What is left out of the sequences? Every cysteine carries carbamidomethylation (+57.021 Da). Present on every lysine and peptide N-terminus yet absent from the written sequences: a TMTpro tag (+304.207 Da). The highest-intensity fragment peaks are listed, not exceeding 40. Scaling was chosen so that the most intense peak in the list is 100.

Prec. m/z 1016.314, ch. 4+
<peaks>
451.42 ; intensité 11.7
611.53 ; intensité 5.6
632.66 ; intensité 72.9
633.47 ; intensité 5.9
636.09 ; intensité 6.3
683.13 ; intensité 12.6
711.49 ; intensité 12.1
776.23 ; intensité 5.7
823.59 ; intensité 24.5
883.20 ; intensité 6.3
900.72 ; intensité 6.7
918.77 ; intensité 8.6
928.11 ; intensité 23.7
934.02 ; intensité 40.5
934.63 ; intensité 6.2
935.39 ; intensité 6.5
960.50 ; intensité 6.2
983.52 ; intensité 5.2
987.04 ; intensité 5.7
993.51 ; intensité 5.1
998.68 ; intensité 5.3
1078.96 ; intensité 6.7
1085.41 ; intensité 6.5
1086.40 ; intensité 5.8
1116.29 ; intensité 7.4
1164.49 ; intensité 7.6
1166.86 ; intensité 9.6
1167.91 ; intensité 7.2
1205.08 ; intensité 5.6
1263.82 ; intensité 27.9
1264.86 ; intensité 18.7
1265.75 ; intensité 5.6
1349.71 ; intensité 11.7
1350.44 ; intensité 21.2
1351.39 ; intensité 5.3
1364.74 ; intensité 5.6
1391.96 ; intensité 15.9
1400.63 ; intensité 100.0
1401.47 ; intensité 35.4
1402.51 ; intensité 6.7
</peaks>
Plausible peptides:
#1 TMVIVSASGAIETVTEKEDGATPPDGSVFIK: 90%
Molecular formula: C161[13C]21H300N36[15N]6O58S
Explained intensity: 50%
Bonds covered: 7 of 30
Protein: Tetratricopeptide repeat protein 33 (TTC33, Q6PID6)
Residues: 230-260
Taxon: Homo sapiens
Measured neutral mass: 4061.227 Da
Explained peaks:
| m/z | ion |
|---|---|
| 451.42 | y1 |
| 632.66 | y9(2+) |
| 683.13 | y10(2+) |
| 711.49 | y3 |
| 883.20 | b15(2+) |
| 1085.41 | y15(2+) |
| 1166.86 | y8 |
| 1167.91 | y8 iso1 |
| 1263.82 | y9 |
| 1264.86 | y9 iso1 |
| 1349.71 | b21(2+) |
| 1400.63 | b22(2+) |

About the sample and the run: Species of origin: Homo sapiens. Sample details: strain: Ramos; material: cells. Digestion: trypsin. Fragment ions were generated by CID. Low-resolution MS/MS; allow 0.5 m/z on fragment masses.